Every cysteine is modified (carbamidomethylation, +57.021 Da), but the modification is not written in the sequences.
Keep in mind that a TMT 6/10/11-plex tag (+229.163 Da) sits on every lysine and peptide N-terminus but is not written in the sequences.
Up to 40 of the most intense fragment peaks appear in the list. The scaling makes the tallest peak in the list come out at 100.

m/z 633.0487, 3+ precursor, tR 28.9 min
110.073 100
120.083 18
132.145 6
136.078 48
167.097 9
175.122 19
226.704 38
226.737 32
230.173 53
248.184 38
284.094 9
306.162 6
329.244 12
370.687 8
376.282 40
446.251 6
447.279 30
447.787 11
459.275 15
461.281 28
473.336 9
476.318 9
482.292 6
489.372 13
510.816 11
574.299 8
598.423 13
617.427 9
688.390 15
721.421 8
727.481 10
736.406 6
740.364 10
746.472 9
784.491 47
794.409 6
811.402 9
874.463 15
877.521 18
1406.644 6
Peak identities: 110.073 -> immonium H, 230.173 -> whole tag, 329.244 -> b(1), 376.282 -> y(1), 461.281 -> b(7)^2, 489.372 -> y(2), 510.816 -> b(8)^2, 598.423 -> b(4), 617.427 -> y(3), 727.481 -> b(5), 746.472 -> y(4), 784.491 -> b(6), 877.521 -> y(5)
Peptide call: VVGLEGHVMEQLK
Match confidence: very strong, 99%
Mass error: +17.6 ppm
Share of listed intensity explained: 48%
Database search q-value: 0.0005
Residues the ladder does not order: V2-L4

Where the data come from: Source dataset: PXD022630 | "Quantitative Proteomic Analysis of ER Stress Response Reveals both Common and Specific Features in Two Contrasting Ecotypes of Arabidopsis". The sample under study is from Arabidopsis thaliana. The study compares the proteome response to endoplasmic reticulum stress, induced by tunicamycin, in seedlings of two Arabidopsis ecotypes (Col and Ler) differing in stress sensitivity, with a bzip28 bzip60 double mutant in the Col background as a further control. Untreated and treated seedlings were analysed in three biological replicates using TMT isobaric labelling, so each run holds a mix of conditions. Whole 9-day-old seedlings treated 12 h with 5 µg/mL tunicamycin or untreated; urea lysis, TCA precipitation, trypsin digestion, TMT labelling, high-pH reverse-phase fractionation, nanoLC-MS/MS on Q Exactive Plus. Sample details: material: whole seedlings. The sample was digested using trypsin. The fragmentation method was HCD.